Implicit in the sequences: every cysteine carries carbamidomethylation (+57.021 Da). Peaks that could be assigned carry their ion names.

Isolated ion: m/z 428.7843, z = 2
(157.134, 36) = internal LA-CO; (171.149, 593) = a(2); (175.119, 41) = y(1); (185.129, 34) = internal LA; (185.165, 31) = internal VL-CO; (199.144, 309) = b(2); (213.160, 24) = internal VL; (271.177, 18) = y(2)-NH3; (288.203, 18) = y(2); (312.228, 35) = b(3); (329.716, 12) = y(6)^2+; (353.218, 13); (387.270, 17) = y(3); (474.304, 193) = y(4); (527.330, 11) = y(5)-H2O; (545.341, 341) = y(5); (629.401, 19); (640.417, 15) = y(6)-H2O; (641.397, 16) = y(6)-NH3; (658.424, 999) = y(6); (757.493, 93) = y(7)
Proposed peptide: VVLASVLR (0.99)
Modified residues: none
Chemical formula: C39H73N11O10
Precursor mass error: -0.2 ppm
Intensity explained: 99%

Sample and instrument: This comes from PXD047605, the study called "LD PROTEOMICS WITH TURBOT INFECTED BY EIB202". Source organism: Scophthalmus maximus. Sample details: material: liver lipid droplets; time: 48 hours post-injection; treatment: PBS injection (control). The protease here was trypsin. For these measurements the instrument was Q Exactive HF and fragmentation was done by HCD.